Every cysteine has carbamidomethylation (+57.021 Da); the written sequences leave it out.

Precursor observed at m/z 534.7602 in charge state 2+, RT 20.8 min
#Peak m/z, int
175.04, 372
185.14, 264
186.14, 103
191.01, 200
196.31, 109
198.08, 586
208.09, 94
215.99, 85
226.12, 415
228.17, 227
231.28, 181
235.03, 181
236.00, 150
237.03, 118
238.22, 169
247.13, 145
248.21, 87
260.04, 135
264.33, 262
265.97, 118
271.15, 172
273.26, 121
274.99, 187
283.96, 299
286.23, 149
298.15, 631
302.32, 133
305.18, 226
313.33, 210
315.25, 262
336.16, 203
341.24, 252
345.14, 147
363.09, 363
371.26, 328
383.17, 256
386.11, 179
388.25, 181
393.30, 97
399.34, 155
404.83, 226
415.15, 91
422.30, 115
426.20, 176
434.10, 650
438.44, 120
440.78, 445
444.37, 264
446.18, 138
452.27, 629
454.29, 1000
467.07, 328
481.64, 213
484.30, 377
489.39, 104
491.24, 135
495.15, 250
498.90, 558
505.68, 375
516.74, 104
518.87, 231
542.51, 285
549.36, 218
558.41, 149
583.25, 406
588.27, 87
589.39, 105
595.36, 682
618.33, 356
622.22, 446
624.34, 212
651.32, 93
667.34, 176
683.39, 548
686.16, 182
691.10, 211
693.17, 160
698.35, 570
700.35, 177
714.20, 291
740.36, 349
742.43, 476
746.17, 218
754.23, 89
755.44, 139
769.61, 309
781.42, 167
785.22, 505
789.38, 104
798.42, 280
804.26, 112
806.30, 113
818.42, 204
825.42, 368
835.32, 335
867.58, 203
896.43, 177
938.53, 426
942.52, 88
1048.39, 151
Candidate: LADADAEHAR - very likely, 90%
Formula: C43H69N15O17
Theoretical neutral mass: 1067.4996 Da
Matched intensity: 12%
Cleavages seen: 6 of 9
Measured neutral mass: 1067.506 Da
Order not fixed by the main ion series: L1-A2, A6-E7, H8-A9
Assigned peaks: 175.04 -> y1; 185.14 -> b2; 228.17 -> y2-H2O; 371.26 -> b4; 383.17 -> y3; 583.25 -> y5; 686.16 -> b7; 698.35 -> y6; 769.61 -> y7

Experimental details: The sample originates from Leishmania donovani. Conditions of this sample: strain: HU3; material: promastigote cells; time: mid-logarithmic growth phase; medium: RPMI with 10% fetal bovine serum and hemin. Proteins were cut into peptides with trypsin. MS used: LTQ Orbitrap Velos. Fragment tolerance: 0.5 m/z.